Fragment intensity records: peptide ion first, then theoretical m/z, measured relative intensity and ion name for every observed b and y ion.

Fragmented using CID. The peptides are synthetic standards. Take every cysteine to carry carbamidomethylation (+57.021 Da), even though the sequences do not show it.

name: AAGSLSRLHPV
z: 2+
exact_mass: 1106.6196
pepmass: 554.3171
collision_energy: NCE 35
mz: [200.103, 215.139, 287.135, 311.195, 322.180, 352.198, 400.219, 411.253, 447.251, 454.769, 465.282, 483.280, 487.251, 495.778, 518.799, 621.383, 643.352, 708.415, 756.436, 821.499, 893.495, 908.531, 965.553, 990.548, 1036.590]
RelativeIntensity: [1, 48, 1, 1, 1, 3, 1, 2, 21, 3, 2, 8, 7, 22, 5, 1, 2, 7, 12, 3, 100, 1, 2, 1, 1]
annotation: ["b3", "y2", "b4", "y5^2", "b7^2", "y3", "b5", "y7^2", "b9^2", "y8^2", "y4", "y9^2", "b6", "b10^2", "y10^2", "y5", "b7", "y6", "b8", "y7", "b9", "y8", "y9", "b10", "y10"]

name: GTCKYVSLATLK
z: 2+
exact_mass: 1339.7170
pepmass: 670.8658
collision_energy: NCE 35
mz: [260.197, 319.107, 355.171, 361.245, 366.237, 398.687, 432.282, 447.202, 455.229, 490.747, 511.816, 541.271, 545.366, 591.831, 610.265, 632.398, 642.355, 709.334, 731.466, 796.366, 894.529, 909.450, 980.487, 1022.624, 1081.535, 1182.655, 1194.619]
RelativeIntensity: [4, 5, 1, 9, 1, 1, 10, 7, 1, 1, 6, 2, 7, 57, 19, 40, 7, 15, 55, 5, 100, 6, 8, 25, 8, 3, 7]
annotation: ["y2", "b3", "b6^2", "y3", "y7^2", "b7^2", "y4", "b4", "b8^2", "b9^2", "y9^2", "b10^2", "y5", "y10^2", "b5", "y6", "y11^2", "b6", "y7", "b7", "y8", "b8", "b9", "y9", "b10", "y10", "b11"]

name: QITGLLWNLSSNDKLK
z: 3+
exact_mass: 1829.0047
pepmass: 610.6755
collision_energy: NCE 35
mz: [242.150, 252.163, 260.197, 309.184, 343.198, 388.292, 396.217, 400.219, 452.759, 503.319, 509.780, 513.303, 602.820, 617.362, 626.387, 659.362, 704.394, 715.904, 744.414, 785.915, 791.426, 794.938, 812.466, 842.457, 851.480, 904.510, 926.509, 1018.553, 1039.594, 1126.625, 1204.632, 1442.727]
RelativeIntensity: [3, 1, 1, 1, 1, 3, 4, 1, 3, 2, 7, 1, 34, 2, 1, 100, 5, 13, 54, 4, 8, 89, 1, 3, 4, 2, 1, 1, 1, 1, 1, 1]
annotation: ["b2", "y4^2", "y2", "y5^2", "b3", "y3", "y7^2", "b4", "y8^2", "y4", "y9^2", "b5", "y10^2", "y5", "b6", "y11^2", "y6", "y12^2", "y13^2", "b14^2", "y7", "y14^2", "b7", "b15^2", "y15^2", "y8", "b8", "y9", "b9", "b10", "y10", "b13"]

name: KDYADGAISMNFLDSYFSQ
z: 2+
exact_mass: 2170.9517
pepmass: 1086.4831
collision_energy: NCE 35
mz: [381.177, 407.193, 461.219, 478.230, 544.240, 593.257, 631.272, 650.278, 657.295, 721.315, 746.299, 771.351, 814.867, 834.399, 859.383, 896.398, 921.431, 969.933, 1006.452, 1013.449, 1052.472, 1120.495, 1166.515, 1251.535, 1313.583, 1338.567, 1426.667, 1451.651, 1522.688, 1541.694, 1579.710, 1628.726, 1694.737, 1765.774, 1791.789, 1928.837, 1938.858]
RelativeIntensity: [7, 2, 1, 6, 5, 17, 8, 3, 1, 21, 9, 3, 2, 100, 14, 5, 27, 16, 23, 47, 47, 25, 20, 15, 20, 70, 34, 18, 4, 22, 12, 12, 7, 2, 21, 2, 16]
annotation: ["y3", "b3", "b9^2", "b4", "y4", "b5", "y5", "b6", "b12^2", "b7", "y6", "b14^2", "b15^2", "b8", "y7", "b16^2", "b9", "b17^2", "y8", "b18^2", "b10", "y9", "b11", "y10", "b12", "y11", "b13", "y12", "y13", "b14", "y14", "b15", "y15", "y16", "b16", "y17", "b17"]

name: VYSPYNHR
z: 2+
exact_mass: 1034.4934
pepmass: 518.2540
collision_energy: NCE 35
mz: [175.119, 263.139, 295.146, 312.178, 343.672, 350.171, 387.188, 426.221, 431.198, 447.224, 468.720, 589.284, 610.287, 686.337, 724.330, 773.369, 861.389, 936.432]
RelativeIntensity: [2, 18, 2, 3, 19, 17, 100, 5, 1, 1, 18, 5, 1, 59, 1, 62, 1, 2]
annotation: ["y1", "b2", "y4^2", "y2", "y5^2", "b3", "y6^2", "y3", "b7^2", "b4", "y7^2", "y4", "b5", "y5", "b6", "y6", "b7", "y7"]

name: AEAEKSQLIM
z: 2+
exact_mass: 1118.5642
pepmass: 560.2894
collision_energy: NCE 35
mz: [201.087, 263.142, 265.134, 272.124, 360.210, 372.680, 376.226, 401.167, 429.222, 460.250, 485.764, 504.285, 529.262, 591.317, 616.294, 719.412, 744.352, 848.455, 857.436, 919.492, 970.520]
RelativeIntensity: [3, 13, 3, 1, 1, 1, 1, 2, 14, 3, 100, 5, 4, 1, 1, 3, 3, 2, 37, 7, 42]
annotation: ["b2", "y2", "b5^2", "b3", "y6^2", "b7^2", "y3", "b4", "b8^2", "y8^2", "b9^2", "y4", "b5", "y5", "b6", "y6", "b7", "y7", "b8", "y8", "b9"]

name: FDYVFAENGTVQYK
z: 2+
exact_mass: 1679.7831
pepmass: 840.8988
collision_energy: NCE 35
mz: [263.103, 310.176, 426.166, 438.235, 505.251, 525.234, 537.303, 578.785, 628.320, 638.351, 672.303, 695.372, 709.851, 743.340, 767.365, 809.415, 872.383, 938.458, 986.425, 1009.495, 1043.447, 1144.495, 1156.563, 1243.563, 1255.632, 1371.622, 1418.695, 1533.722, 1534.685]
RelativeIntensity: [3, 14, 21, 19, 1, 23, 15, 2, 3, 10, 21, 29, 14, 23, 1, 37, 17, 44, 14, 58, 6, 10, 100, 22, 16, 26, 2, 1, 14]
annotation: ["b2", "y2", "b3", "y3", "y9^2", "b4", "y4", "y10^2", "y11^2", "y5", "b5", "y6", "y12^2", "b6", "y13^2", "y7", "b7", "y8", "b8", "y9", "b9", "b10", "y10", "b11", "y11", "b12", "y12", "y13", "b13"]

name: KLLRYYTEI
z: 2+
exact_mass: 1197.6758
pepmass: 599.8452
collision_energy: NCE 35
mz: [242.186, 261.145, 355.270, 362.192, 419.253, 469.777, 479.256, 511.371, 525.255, 534.298, 535.798, 674.435, 688.319, 837.498, 844.420, 938.546, 957.504, 1067.588, 1070.588]
RelativeIntensity: [2, 3, 2, 5, 3, 13, 1, 17, 20, 100, 2, 5, 2, 18, 4, 9, 21, 6, 24]
annotation: ["b2", "y2", "b3", "y3", "b6^2", "b7^2", "y7^2", "b4", "y4", "b8^2", "y8^2", "b5", "y5", "b6", "y6", "b7", "y7", "b8", "y8"]

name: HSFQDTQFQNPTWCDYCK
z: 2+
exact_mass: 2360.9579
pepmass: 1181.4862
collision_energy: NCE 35
mz: [372.167, 470.207, 500.225, 560.246, 585.234, 615.252, 617.268, 622.247, 686.276, 716.300, 716.318, 745.264, 759.811, 809.358, 844.358, 874.364, 889.373, 931.344, 991.427, 995.907, 1032.391, 1069.441, 1108.433, 1112.957, 1119.485, 1129.444, 1233.528, 1243.487, 1330.581, 1371.546, 1431.629, 1518.614, 1617.708, 1646.673, 1747.720, 1777.739, 1862.747, 1892.766, 1990.806]
RelativeIntensity: [1, 9, 3, 1, 8, 13, 1, 1, 1, 4, 4, 25, 1, 3, 12, 1, 1, 24, 16, 1, 8, 6, 3, 4, 44, 100, 65, 43, 3, 9, 9, 26, 21, 5, 32, 8, 11, 16, 4]
annotation: ["b3", "y3", "b4", "b9^2", "y4", "b5", "b10^2", "y9^2", "y10^2", "b6", "b12^2", "y5", "y11^2", "b13^2", "b7", "y13^2", "b14^2", "y6", "b8", "y15^2", "y7", "y16^2", "b17^2", "y17^2", "b9", "y8", "b10", "y9", "b11", "y10", "b12", "y11", "b13", "y12", "y13", "b14", "y14", "b15", "y15"]